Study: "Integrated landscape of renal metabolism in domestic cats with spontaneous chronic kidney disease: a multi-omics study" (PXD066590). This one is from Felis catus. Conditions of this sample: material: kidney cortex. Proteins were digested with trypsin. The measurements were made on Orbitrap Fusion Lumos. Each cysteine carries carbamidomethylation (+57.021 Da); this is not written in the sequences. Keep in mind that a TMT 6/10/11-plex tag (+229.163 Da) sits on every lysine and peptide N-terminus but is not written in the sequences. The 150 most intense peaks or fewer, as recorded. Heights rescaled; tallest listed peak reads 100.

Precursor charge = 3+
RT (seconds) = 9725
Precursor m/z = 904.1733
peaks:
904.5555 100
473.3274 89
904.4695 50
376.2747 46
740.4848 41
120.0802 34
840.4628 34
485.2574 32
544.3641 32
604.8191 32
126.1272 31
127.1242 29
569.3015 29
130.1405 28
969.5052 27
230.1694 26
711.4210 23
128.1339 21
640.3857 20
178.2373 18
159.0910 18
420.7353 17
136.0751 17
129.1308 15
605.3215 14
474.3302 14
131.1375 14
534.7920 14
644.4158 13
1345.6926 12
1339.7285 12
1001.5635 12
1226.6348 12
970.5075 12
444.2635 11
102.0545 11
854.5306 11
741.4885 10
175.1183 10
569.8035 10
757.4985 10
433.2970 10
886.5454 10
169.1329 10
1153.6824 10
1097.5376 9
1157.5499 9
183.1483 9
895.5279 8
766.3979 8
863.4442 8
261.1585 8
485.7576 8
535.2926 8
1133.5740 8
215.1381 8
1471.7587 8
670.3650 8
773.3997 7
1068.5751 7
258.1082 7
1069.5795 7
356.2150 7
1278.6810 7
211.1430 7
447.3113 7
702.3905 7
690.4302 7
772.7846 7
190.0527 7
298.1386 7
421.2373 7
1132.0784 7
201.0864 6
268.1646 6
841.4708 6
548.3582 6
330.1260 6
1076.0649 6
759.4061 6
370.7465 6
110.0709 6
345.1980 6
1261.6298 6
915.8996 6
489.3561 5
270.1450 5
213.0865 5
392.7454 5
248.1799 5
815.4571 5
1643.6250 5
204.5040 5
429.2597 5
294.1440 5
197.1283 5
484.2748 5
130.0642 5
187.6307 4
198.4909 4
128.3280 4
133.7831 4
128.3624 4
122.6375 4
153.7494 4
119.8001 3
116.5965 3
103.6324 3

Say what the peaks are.
376.2747: y1 +K | 473.3274: y2 +P | 544.3641: y3 +A | 740.4848: y5 +PV | 370.7465: y5 2+ | 854.5306: y6 +N | 1153.6824: y9 +GEL | 345.1980: b1 +D | 444.2635: b2 +V | 640.3857: b4 +PV | 711.4210: b5 +A | 840.4628: b6 +E | 969.5052: b7 +E | 1068.5751: b8 +V | 1226.6348: b10 +SA | 1339.7285: b11 +L | 169.1329: internal VP-CO | 197.1283: internal VP | 201.0864: internal AE | 258.1082: internal AGE | 261.1585: internal LF | 268.1646: internal PVA | 330.1260: internal AEE | 102.0545: imm(E) | 120.0802: imm(F) | 230.1694: tag ion | 126.1272: tag reporter | 127.1242: tag reporter | 128.1339: tag reporter | 129.1308: tag reporter | 130.1405: tag reporter | 131.1375: tag reporter | 474.3302: y2 M+1 | 741.4885: y5 M+1 | 841.4708: b6 M+1 | 970.5075: b7 M+1 | 1069.5795: b8 M+1

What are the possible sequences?
  DVPVAEEVSALFAGELNPVAPK, 99%